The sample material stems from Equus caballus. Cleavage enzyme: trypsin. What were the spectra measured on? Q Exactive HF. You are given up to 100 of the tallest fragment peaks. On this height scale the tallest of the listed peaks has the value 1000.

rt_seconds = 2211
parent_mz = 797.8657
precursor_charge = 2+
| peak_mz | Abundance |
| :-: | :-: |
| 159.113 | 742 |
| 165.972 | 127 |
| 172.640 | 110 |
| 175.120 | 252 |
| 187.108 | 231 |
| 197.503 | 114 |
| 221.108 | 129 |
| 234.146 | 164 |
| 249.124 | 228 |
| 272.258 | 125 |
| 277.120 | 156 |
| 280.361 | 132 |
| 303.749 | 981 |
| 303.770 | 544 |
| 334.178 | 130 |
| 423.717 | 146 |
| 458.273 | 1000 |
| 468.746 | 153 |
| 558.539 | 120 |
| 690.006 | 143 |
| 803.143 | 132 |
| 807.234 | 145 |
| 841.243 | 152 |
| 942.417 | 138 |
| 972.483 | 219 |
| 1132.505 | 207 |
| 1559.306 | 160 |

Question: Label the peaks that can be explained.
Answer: 175.120 = y1, 458.273 = y4, 972.483 = y8, 1132.505 = y9, 187.108 = b2, 334.178 = b3, 159.113 = a2, 249.124 = int FE-CO, 277.120 = int FE

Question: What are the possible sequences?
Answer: SVFEC[Carbamidomethyl]QEQEPSVR (0.99)

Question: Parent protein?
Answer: Integrin subunit alpha X (ITGAX, A0A9L0RAV4), residues 703 to 715.

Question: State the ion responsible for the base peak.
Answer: Identity of m/z 458.273: y4 - the last 4 residues (PSVR), charge 1+.

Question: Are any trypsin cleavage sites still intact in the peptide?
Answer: None present.